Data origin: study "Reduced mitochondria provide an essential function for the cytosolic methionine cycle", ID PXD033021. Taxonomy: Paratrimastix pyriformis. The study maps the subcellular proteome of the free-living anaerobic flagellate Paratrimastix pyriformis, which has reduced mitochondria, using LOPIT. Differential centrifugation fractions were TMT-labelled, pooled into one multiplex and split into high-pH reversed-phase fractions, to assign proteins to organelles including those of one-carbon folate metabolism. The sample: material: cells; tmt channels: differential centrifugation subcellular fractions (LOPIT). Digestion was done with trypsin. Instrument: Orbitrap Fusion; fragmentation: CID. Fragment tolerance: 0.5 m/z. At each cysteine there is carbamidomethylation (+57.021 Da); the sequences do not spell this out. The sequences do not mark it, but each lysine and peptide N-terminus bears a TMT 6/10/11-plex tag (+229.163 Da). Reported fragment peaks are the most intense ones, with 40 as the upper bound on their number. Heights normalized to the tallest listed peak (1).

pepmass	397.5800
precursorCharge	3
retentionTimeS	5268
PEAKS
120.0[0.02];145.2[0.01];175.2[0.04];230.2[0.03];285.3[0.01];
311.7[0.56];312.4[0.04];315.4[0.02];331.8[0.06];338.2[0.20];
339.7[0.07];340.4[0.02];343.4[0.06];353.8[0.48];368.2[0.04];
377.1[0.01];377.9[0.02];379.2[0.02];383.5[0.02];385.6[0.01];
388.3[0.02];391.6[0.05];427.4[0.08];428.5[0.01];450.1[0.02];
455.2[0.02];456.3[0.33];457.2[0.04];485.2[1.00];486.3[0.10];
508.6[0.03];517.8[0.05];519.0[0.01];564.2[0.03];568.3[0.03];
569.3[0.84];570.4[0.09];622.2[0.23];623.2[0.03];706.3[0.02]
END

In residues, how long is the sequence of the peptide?
Its length is 7 residues.

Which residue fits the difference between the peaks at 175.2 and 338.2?
Spacing 163.0 -> tyrosine (Y), residue mass 163.1.

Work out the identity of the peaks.
175.2 (y1 +R); 338.2 (y2 +Y); 485.2 (y3 +F); 622.2 (y4 +H); 311.7 (y4(2+)); 368.2 (y5(2+) +L); 343.4 (b1 +I); 456.3 (b2 +I); 569.3 (b3 +L); 353.8 (b4(2+) +H); 427.4 (b5(2+) +F); 457.2 (b2 M+1); 486.3 (y3 M+1); 570.4 (b3 M+1); 623.2 (y4 M+1)

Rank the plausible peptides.
IILHFYR
Conf.: very high

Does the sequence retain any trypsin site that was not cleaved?
No.

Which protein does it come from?
Thioredoxin domain (PAPYR_7167, A0ABQ8UDM0), residues 83 to 89.